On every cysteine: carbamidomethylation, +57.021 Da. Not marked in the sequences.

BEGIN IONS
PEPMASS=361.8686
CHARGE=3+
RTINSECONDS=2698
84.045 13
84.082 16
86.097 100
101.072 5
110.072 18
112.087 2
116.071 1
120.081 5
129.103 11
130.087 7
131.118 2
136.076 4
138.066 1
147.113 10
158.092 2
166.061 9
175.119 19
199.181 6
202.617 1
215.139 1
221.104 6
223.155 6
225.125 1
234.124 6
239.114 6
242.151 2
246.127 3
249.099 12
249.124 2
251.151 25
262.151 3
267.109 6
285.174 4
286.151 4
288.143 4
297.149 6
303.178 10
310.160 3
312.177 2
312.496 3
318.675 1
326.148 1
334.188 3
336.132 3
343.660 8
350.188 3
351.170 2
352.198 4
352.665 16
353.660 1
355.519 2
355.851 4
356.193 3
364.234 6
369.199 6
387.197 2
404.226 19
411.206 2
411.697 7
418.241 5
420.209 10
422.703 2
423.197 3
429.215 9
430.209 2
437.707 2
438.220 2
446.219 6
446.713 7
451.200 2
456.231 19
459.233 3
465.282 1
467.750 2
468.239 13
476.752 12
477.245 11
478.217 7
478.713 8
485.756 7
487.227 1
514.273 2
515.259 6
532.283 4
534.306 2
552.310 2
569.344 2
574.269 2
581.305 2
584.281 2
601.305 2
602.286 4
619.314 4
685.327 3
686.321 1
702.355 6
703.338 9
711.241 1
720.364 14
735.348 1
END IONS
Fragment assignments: 175.119 y1 | 303.178 y2 | 404.226 y3 | 202.617 y3++ | 532.283 y4 | 619.314 y5 | 310.160 y5++ | 720.364 y6 | 429.215 y7++ | 485.756 y8++ | 364.234 b3 | 465.282 b4 | 552.310 b5 | 158.092 y1-NH3 | 286.151 y2-NH3 | 387.197 y3-NH3 | 514.273 y4-H2O | 515.259 y4-NH3 | 601.305 y5-H2O | 602.286 y5-NH3 | 702.355 y6-H2O | 703.338 y6-NH3 | 420.209 y7-H2O++ | 476.752 y8-H2O++ | 477.245 y8-NH3++ | 534.306 b5-H2O | 199.181 a2 | 356.193 precursor-NH3+++ | 221.104 int(HT-H2O) | 223.155 int(LH-CO) | 239.114 int(HT) | 251.151 int(LH) | 326.148 int(HTS) | 334.188 int(LHT-H2O) | 352.198 int(LHT) | 84.045 Imm-Q-NH3 | 86.097 Imm-L/I | 101.072 Imm-Q | 110.072 Imm-H | 112.087 Imm-R-NH3
Matches:
#1 ILHTSQTQR, probability 99%
Formula: C45H78N16O15 | Theoretical neutral mass: 1082.5833 Da | Mass error: +0.7 ppm | Share of listed intensity explained: 58% | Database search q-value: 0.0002 | Precursor neutral mass: 1082.584 Da | Order taken from the database: none

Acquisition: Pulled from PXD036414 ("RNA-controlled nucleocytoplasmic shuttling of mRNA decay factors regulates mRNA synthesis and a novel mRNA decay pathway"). Origin (species): Saccharomyces cerevisiae. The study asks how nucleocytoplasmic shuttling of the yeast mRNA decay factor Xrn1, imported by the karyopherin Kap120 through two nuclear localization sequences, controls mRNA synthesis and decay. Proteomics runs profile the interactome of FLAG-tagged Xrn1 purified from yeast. The sample: treatment: anti-FLAG pull-down (bait Xrn1-FLAG); extract: SDS-PAGE in-gel tryptic digest. The proteins were cleaved with trypsin. The measurements used Q Exactive as the mass spectrometer and HCD for fragmentation.